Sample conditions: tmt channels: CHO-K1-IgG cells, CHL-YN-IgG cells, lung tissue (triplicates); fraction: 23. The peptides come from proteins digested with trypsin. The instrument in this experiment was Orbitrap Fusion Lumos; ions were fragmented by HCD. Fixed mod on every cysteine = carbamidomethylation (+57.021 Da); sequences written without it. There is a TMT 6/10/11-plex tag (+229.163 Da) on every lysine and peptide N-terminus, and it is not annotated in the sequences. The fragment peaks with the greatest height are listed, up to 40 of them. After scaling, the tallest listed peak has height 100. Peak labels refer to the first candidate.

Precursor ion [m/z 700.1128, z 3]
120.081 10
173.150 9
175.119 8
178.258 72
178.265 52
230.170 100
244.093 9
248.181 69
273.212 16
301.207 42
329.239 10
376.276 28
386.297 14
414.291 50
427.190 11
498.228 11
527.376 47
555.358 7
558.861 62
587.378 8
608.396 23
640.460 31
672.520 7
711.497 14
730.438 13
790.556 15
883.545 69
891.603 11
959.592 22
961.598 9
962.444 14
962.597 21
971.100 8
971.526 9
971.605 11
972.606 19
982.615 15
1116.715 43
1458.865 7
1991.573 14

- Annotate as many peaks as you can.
  230.170 cleaved tag, 244.093 AGD internal, 273.212 a1, 301.207 b1, 376.276 y1, 386.297 a2, 414.291 b2, 527.376 b3, 558.861 y6++, 608.396 y7++, 640.460 b4, 711.497 b5, 790.556 y3, 883.545 b7, 891.603 y4, 982.615 b8, 1116.715 y6, 1458.865 y10

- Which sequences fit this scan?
  * ALLLAGDVPQTGKK (confidence 99%)

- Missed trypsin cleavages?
  No cut occurred after K13, so the count is 1.

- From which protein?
  Large ribosomal subunit protein mL46 (Mrpl46, A0A8C2LH65), residues 237 to 250.

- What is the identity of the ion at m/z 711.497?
  The ion b5 accounts for m/z 711.497: the first 5 residues (ALLLA), charge 1+.

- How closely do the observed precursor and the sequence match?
  From the calculated m/z, 700.1116, an error of +1.7 ppm follows.